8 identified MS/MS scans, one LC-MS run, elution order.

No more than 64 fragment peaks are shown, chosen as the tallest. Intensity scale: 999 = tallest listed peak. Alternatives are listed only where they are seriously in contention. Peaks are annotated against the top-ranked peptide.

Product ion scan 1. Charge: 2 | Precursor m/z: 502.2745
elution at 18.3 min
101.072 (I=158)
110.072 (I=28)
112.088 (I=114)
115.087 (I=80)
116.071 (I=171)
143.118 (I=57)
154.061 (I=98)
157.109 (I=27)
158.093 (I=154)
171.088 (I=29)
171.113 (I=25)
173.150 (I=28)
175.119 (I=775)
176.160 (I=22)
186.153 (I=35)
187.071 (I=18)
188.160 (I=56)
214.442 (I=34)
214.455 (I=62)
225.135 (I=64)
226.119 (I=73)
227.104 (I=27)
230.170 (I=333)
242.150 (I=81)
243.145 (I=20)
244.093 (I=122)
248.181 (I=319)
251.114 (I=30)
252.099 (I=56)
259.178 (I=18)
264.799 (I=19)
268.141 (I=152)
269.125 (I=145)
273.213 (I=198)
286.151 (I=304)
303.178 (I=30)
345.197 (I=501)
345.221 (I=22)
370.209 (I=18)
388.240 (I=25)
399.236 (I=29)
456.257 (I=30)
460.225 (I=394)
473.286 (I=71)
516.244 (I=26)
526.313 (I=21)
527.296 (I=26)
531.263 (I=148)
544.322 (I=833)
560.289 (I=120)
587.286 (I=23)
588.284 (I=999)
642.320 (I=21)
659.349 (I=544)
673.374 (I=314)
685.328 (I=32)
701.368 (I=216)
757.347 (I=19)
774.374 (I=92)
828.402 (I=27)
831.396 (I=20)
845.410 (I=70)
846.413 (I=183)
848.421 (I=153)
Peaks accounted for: 175.12 -> y1, 303.18 -> y2, 473.29 -> y4, 544.32 -> y5, 659.35 -> y6, 345.20 -> b1, 460.23 -> b2, 531.26 -> b3, 588.28 -> b4, 701.37 -> b5, 157.11 -> y1-H2O, 158.09 -> y1-NH3, 286.15 -> y2-NH3, 399.24 -> y3-NH3, 456.26 -> y4-NH3, 527.30 -> y5-NH3, 642.32 -> y6-NH3, 560.29 -> a4, 673.37 -> a5, 143.12 -> GI-CO internal, 171.11 -> GI internal, 187.07 -> DA internal, 242.15 -> IQ internal, 244.09 -> DAG internal, 370.21 -> AGIQ internal, 101.07 -> imm(Q), 112.09 -> imm(R-NH3), 230.17 -> tag ion
Ranked matches: {"[+229.1629]-N[+0.9840]DAGIQR": "high, 99%"}

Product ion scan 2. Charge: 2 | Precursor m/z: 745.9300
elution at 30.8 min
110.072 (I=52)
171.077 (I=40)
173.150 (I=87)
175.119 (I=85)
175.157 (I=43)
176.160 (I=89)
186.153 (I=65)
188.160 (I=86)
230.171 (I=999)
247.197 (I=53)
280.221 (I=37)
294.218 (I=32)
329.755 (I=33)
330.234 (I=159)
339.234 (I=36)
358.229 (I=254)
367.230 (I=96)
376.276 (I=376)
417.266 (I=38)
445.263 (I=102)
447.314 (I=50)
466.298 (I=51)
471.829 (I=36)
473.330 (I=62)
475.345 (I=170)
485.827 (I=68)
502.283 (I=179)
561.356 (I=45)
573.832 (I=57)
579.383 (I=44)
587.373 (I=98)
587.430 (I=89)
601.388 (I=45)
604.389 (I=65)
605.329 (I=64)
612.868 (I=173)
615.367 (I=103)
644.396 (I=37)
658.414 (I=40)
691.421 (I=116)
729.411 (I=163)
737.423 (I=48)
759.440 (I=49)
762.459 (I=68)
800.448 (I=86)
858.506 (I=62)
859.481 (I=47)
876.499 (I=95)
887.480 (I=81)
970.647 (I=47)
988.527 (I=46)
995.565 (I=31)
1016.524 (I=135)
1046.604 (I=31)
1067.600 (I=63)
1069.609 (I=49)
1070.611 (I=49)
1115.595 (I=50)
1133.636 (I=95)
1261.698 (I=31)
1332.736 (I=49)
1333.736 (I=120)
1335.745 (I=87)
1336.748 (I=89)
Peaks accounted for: 376.28 -> y1, 475.35 -> y2, 604.39 -> y3, 691.42 -> y4, 762.46 -> y5, 876.50 -> y6, 1046.60 -> y8, 1133.64 -> y9, 358.23 -> b1, 445.26 -> b2, 502.28 -> b3, 615.37 -> b4, 729.41 -> b5, 800.45 -> b6, 887.48 -> b7, 1016.52 -> b8, 1115.60 -> b9, 859.48 -> y6-NH3, 330.23 -> a1, 417.27 -> a2, 587.37 -> a4, 988.53 -> a8, 737.42 -> parent-NH3^2+, 230.17 -> tag ion
Ranked matches: {"[+229.1629]-QSGINASEVK[+229.1629]": "fairly high, 90%"}

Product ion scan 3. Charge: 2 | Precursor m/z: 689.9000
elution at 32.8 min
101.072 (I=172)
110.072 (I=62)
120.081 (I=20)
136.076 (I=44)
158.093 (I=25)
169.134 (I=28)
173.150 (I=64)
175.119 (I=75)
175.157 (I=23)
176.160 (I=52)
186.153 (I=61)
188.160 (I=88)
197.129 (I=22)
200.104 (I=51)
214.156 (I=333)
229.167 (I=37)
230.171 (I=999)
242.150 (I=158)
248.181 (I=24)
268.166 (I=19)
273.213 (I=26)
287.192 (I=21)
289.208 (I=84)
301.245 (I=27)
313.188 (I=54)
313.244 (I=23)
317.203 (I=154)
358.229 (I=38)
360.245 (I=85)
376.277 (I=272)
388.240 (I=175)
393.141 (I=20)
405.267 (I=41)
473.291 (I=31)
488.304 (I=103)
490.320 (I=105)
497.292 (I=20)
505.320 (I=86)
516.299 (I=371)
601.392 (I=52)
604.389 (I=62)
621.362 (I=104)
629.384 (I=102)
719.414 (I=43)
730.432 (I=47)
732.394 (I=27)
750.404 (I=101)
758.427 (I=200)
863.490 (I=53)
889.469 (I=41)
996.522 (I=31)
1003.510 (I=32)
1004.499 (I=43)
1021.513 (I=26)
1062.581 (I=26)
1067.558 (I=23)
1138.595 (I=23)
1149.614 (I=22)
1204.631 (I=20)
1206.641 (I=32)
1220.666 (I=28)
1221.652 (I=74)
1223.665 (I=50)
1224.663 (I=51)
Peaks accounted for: 376.28 -> y1, 490.32 -> y2, 621.36 -> y3, 750.40 -> y4, 863.49 -> y5, 1062.58 -> y7, 317.20 -> b1, 388.24 -> b2, 516.30 -> b3, 629.38 -> b4, 758.43 -> b5, 889.47 -> b6, 1003.51 -> b7, 473.29 -> y2-NH3, 732.39 -> y4-H2O, 289.21 -> a1, 360.25 -> a2, 488.30 -> a3, 601.39 -> a4, 730.43 -> a5, 313.19 -> AQI internal, 101.07 -> imm(Q), 230.17 -> tag ion
Ranked matches: {"[+229.1629]-SAQIEMNK[+229.1629]": "fairly high, 90%"}

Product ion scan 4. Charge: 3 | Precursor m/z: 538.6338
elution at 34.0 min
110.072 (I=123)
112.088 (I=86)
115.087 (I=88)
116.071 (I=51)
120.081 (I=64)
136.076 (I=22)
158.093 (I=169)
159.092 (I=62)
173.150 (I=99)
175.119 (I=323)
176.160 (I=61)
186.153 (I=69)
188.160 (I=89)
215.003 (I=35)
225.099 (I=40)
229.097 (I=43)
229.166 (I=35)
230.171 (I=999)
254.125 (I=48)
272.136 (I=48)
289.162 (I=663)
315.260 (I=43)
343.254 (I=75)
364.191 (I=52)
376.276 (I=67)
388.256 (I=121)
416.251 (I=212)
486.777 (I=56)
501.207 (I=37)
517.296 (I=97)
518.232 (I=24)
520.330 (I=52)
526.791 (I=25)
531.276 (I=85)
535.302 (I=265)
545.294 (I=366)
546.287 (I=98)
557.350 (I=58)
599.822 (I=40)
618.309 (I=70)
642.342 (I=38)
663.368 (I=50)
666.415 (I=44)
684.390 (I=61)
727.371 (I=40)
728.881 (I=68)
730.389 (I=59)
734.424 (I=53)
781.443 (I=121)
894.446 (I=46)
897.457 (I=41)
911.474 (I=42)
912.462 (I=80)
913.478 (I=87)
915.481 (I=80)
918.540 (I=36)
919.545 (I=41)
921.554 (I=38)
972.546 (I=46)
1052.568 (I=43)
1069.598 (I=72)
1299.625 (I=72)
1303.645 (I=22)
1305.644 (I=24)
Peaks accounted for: 175.12 -> y1, 289.16 -> y3, 518.23 -> y5, 972.55 -> y7, 486.78 -> y7^2+, 1069.60 -> y8, 535.30 -> y8^2+, 599.82 -> y9^2+, 416.25 -> b1, 545.29 -> b2, 642.34 -> b3, 663.37 -> b7^2+, 158.09 -> y1-NH3, 272.14 -> y3-NH3, 501.21 -> y5-NH3, 1052.57 -> y8-NH3, 526.79 -> y8-NH3^2+, 388.26 -> a1, 517.30 -> a2, 666.42 -> PPK[+229.1629]N internal, 684.39 -> PK[+229.1629]ND internal, 781.44 -> PPK[+229.1629]ND internal, 112.09 -> imm(R-NH3), 159.09 -> imm(W), 230.17 -> tag ion
Ranked matches: {"[+229.1629]-WEPPK[+229.1629]NDGGR": "high, 99%"}

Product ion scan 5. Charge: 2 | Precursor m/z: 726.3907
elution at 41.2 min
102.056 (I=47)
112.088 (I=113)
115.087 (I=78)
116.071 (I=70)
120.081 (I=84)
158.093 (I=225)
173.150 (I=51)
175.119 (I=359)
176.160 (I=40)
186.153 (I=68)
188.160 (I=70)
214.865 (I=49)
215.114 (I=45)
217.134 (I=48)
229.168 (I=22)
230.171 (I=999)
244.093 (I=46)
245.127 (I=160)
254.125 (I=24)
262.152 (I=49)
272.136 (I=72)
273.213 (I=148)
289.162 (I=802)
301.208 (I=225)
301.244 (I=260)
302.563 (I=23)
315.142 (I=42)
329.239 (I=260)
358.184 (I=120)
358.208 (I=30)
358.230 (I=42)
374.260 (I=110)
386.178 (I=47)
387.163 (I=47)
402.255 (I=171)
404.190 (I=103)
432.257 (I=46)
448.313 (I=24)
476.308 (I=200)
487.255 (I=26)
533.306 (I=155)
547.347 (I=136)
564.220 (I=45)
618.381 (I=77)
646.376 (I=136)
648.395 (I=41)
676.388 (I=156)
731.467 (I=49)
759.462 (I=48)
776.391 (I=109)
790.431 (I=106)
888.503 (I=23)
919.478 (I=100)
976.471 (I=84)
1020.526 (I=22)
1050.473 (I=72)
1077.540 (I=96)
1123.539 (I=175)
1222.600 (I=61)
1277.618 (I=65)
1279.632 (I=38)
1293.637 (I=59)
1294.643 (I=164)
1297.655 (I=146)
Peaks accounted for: 175.12 -> y1, 262.15 -> y2, 432.26 -> y4, 533.31 -> y5, 776.39 -> y7, 976.47 -> y9, 1123.54 -> y10, 329.24 -> b1, 476.31 -> b2, 547.35 -> b3, 676.39 -> b4, 790.43 -> b5, 919.48 -> b6, 1020.53 -> b7, 1077.54 -> b8, 158.09 -> y1-NH3, 245.13 -> y2-NH3, 358.21 -> y3-NH3, 301.24 -> a1, 448.31 -> a2, 648.40 -> a4, 102.06 -> imm(E), 112.09 -> imm(R-NH3), 120.08 -> imm(F), 230.17 -> tag ion
Ranked matches: {"[+229.1629]-VFAENETGLSR": "high, 99%"}

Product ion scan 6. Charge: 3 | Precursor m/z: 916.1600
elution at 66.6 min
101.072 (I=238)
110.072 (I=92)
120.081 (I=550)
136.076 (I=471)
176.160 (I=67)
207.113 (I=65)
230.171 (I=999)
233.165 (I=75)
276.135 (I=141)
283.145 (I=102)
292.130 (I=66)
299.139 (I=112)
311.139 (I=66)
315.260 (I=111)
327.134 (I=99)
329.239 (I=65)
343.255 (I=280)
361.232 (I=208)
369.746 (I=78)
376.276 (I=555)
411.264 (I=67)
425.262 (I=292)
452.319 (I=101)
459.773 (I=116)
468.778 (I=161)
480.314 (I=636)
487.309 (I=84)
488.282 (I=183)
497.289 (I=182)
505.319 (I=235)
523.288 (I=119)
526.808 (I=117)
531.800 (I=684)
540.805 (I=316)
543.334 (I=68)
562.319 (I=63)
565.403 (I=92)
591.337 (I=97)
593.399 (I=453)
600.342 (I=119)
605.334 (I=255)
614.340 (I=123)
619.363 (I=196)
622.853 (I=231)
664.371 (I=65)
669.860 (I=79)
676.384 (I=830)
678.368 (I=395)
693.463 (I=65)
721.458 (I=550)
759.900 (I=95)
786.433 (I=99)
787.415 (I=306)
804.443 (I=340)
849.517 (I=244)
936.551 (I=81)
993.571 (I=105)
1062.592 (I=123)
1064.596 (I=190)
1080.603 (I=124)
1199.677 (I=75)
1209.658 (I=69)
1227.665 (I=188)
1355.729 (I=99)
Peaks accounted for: 376.28 -> y1, 505.32 -> y2, 619.36 -> y3, 676.38 -> y4, 804.44 -> y5, 1064.60 -> y7, 343.26 -> b1, 480.31 -> b2, 593.40 -> b3, 721.46 -> b4, 361.23 -> b4^2+, 849.52 -> b5, 425.26 -> b5^2+, 936.55 -> b6, 468.78 -> b6^2+, 993.57 -> b7, 497.29 -> b7^2+, 1080.60 -> b8, 540.81 -> b8^2+, 1227.67 -> b9, 614.34 -> b9^2+, 1355.73 -> b10, 678.37 -> b10^2+, 759.90 -> b11^2+, 487.31 -> y2-H2O, 786.43 -> y5-H2O, 787.42 -> y5-NH3, 459.77 -> b6-H2O^2+, 1062.59 -> b8-H2O, 531.80 -> b8-H2O^2+, 1209.66 -> b9-H2O, 605.33 -> b9-H2O^2+, 669.86 -> b10-NH3^2+, 315.26 -> a1, 452.32 -> a2, 565.40 -> a3, 693.46 -> a4, 1199.68 -> a9, 276.14 -> FQ internal, 283.15 -> YF-CO internal, 292.13 -> QY internal, 299.14 -> YY-CO internal, 311.14 -> YF internal, 327.13 -> YY internal, 101.07 -> imm(Q), 110.07 -> imm(H), 120.08 -> imm(F), 136.08 -> imm(Y), 230.17 -> tag ion
Ranked matches: {"[+229.1629]-LHLQQSGSFQYYFLQGNEK[+229.1629] picked at isotope +1": "high, 99%"}

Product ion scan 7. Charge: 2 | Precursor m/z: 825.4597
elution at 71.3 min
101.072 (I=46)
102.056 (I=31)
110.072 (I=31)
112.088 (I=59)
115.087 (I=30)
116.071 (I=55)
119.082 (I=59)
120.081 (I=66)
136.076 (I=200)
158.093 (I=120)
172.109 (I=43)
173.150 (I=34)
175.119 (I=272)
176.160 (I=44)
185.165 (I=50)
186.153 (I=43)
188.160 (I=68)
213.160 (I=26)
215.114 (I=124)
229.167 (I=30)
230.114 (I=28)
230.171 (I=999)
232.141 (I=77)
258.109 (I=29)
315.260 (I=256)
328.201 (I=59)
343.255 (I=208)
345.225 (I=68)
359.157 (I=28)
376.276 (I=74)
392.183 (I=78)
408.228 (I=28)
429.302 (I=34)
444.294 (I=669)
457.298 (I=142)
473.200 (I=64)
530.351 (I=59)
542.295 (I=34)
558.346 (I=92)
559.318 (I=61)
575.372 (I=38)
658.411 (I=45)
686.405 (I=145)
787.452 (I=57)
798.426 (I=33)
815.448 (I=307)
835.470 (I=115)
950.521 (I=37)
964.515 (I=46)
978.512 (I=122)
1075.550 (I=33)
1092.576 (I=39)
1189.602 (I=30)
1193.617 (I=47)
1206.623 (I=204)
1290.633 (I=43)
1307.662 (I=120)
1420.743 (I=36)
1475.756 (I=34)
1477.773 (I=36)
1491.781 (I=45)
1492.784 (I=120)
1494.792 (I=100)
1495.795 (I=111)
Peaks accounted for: 175.12 -> y1, 232.14 -> y2, 345.23 -> y3, 444.29 -> y4, 559.32 -> y5, 835.47 -> y7, 964.52 -> y8, 1092.58 -> y9, 1193.62 -> y10, 1307.66 -> y11, 343.26 -> b1, 457.30 -> b2, 558.35 -> b3, 686.41 -> b4, 815.45 -> b5, 978.51 -> b6, 1206.62 -> b8, 158.09 -> y1-NH3, 215.11 -> y2-NH3, 328.20 -> y3-NH3, 542.30 -> y5-NH3, 1075.55 -> y9-NH3, 1290.63 -> y11-NH3, 798.43 -> b5-NH3, 1189.60 -> b8-NH3, 315.26 -> a1, 429.30 -> a2, 530.35 -> a3, 658.41 -> a4, 787.45 -> a5, 950.52 -> a6, 185.17 -> VL-CO internal, 213.16 -> VL internal, 230.11 -> TQ internal, 258.11 -> QE internal, 359.16 -> TQE internal, 392.18 -> YLD internal, 473.20 -> NTQE internal, 101.07 -> imm(Q), 102.06 -> imm(E), 112.09 -> imm(R-NH3), 136.08 -> imm(Y), 230.17 -> tag ion
Ranked matches: {"[+229.1629]-INTQEYLDVLGR": "high, 99%"}

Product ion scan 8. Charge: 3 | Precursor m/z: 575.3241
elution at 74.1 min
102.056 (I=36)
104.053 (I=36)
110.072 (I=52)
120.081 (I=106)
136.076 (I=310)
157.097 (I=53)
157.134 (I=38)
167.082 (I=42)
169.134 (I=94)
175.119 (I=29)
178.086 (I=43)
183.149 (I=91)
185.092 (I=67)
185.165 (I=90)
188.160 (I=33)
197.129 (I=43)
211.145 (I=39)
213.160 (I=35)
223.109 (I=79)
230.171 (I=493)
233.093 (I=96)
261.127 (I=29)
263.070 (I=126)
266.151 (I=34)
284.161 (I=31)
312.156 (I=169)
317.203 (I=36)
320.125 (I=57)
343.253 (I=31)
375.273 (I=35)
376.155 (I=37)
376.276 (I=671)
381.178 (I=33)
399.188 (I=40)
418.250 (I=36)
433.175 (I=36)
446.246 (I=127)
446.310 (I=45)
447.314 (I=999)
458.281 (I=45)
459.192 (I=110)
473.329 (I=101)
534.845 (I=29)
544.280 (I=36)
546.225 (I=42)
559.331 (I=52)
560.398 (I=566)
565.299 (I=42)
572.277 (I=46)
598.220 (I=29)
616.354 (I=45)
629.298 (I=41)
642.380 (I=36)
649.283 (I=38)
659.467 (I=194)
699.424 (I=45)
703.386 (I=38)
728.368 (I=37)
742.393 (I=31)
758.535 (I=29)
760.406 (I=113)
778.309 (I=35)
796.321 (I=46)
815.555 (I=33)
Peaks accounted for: 376.28 -> y1, 447.31 -> y2, 560.40 -> y3, 659.47 -> y4, 758.54 -> y5, 815.56 -> y6, 649.28 -> b6, 796.32 -> b7, 233.09 -> b2-H2O, 320.13 -> b3-H2O, 778.31 -> b7-H2O, 223.11 -> a2, 157.10 -> GV internal, 167.08 -> SP-H2O internal, 169.13 -> PV-CO internal, 185.09 -> SP internal, 185.17 -> VL-CO internal, 197.13 -> PV internal, 213.16 -> VL internal, 261.13 -> M[+15.9949]L internal, 263.07 -> DM[+15.9949] internal, 266.15 -> SPV-H2O internal, 284.16 -> SPV internal, 312.16 -> PVD internal, 376.16 -> DM[+15.9949]L internal, 399.19 -> SPVD internal, 433.18 -> DM[+15.9949]LG internal, 459.19 -> PVDM[+15.9949] internal, 572.28 -> PVDM[+15.9949]L internal, 629.30 -> PVDM[+15.9949]LG internal, 104.05 -> imm(M), 136.08 -> imm(Y), 230.17 -> tag ion
Ranked matches: {"YSSPVDM[+15.9949]LGVVLAK[+229.1629]": "fairly high, 90%", "YSSP[+15.9949]VDMLGVVLAK[+229.1629]": "very low, 10%"}
The fragments leave the site open.

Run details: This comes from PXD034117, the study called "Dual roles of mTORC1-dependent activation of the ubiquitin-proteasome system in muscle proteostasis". organism=Mus musculus. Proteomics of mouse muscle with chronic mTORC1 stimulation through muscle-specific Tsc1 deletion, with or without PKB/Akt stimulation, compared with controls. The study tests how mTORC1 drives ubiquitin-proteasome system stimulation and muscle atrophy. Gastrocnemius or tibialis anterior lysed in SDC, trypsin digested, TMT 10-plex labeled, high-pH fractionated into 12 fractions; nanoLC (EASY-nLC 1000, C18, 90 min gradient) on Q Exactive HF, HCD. Conditions of this sample: material: skeletal muscle. The digest was prepared with trypsin. Spectra from Q Exactive HF.